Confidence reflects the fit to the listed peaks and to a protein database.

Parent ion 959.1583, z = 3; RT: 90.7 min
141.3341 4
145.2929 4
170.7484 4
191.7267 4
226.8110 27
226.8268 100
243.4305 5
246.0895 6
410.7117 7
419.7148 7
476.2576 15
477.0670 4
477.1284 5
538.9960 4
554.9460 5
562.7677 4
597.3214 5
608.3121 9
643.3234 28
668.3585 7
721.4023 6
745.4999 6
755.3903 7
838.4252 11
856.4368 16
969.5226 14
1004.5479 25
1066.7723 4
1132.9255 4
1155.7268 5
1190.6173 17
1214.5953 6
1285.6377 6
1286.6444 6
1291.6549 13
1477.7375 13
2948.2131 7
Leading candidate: (+304.21)-EYASTIMNAIWTGEPSVIYGNVR [confident]
Explained intensity: 38% | Bond coverage: 13 of 22 | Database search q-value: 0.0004 | Neutral mass: 2874.453 Da | Order taken from the database: E1-Y2, M7-N8, G13-E14, P15-V17, Y19-R23
Peak identities: 597.32 = b2, 608.31 = y5, 668.36 = b3, 721.40 = y6, 755.39 = b4, 838.43 = b5-H2O, 856.44 = b5, 969.52 = b6, 1004.55 = y9, 1190.62 = y11, 1214.60 = b8, 1285.64 = b9, 1286.64 = b9 M+1, 1291.65 = y12, 1477.74 = y13

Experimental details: The peptides come from proteins digested with trypsin. The measurements were made on Orbitrap Fusion Lumos.